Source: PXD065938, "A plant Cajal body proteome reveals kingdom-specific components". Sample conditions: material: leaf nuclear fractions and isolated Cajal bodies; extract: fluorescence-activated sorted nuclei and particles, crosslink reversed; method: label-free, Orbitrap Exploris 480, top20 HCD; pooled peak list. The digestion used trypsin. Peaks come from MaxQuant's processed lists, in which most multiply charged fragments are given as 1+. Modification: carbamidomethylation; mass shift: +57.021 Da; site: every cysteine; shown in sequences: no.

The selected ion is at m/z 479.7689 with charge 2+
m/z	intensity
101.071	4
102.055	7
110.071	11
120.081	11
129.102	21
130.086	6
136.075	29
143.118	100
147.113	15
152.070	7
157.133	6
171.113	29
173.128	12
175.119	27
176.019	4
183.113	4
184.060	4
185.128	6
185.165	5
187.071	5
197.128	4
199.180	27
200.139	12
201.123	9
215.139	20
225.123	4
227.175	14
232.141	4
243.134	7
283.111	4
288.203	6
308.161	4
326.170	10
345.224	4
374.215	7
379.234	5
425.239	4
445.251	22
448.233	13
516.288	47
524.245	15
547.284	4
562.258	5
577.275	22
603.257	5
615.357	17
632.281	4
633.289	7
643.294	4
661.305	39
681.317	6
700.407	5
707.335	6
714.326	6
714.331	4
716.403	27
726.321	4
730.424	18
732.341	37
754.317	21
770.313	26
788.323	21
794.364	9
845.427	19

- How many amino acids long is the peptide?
  A total of 10 residues.

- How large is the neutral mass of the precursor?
  Using (m/z − 1.00728) × 2, the mass is 957.523 Da.

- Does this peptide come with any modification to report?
  No reportable modification.

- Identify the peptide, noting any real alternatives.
  ELTVAAAAGR
Probability: 99%

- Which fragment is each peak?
  - a1+, 102.055
- y1+, 175.119
- a2+, 215.139
- b2-H2O+, 225.123
- y2+, 232.141
- b2+, 243.134
- b3-H2O+, 326.170
- y4+, 374.215
- b4-H2O+, 425.239
- y5+, 445.251
- y6+, 516.288
- y7+, 615.357
- y8+, 716.403

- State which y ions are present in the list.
  y1, y2, y4, y5, y6, y7 and y8.

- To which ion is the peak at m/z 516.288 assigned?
  You are looking at y6+ at m/z 516.288, which corresponds to the last 6 residues (AAAAGR), charge 1+.

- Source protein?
  Probable helicase DDB_G0274399 (LOC104214519, A0A1U7V2P0, Nicotiana sylvestris), residues 894 to 903; it is shared, with other genes numbering 2.

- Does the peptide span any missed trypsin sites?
  Missed cleavages: none.